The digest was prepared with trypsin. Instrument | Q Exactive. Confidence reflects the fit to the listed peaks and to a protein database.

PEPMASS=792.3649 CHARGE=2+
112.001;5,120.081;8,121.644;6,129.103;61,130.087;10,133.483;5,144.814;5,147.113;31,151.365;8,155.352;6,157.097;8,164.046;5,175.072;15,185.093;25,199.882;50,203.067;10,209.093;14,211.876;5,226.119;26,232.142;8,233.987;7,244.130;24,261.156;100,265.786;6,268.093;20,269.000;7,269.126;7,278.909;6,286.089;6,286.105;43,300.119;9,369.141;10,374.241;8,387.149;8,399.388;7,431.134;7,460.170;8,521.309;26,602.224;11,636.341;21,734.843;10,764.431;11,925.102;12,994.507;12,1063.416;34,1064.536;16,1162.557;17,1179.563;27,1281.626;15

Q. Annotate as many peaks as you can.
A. 147.113 y1 +K, 261.156 y2 +N, 374.241 y3 +I, 521.309 y4 +F, 636.341 y5 +D, 764.431 y6 +K, 1064.536 y9 +ADN, 1179.563 y10 +D, 734.843 y13^2+ +STT, 203.067 b2 +DS, 1063.416 b10, 129.103 y1-H2O, 130.087 y1-NH3, 244.130 y2-NH3, 286.105 b3-H2O, 387.149 b4-H2O, 175.072 a2, 120.081 immonium F

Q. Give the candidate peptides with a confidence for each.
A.
1. DSTTDADNKDFINK	99%

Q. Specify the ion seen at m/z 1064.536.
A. The m/z 1064.536 peak is y9, meaning the last 9 residues (ADNKDFINK), charge 1+.

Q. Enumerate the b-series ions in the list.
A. b2 and b10.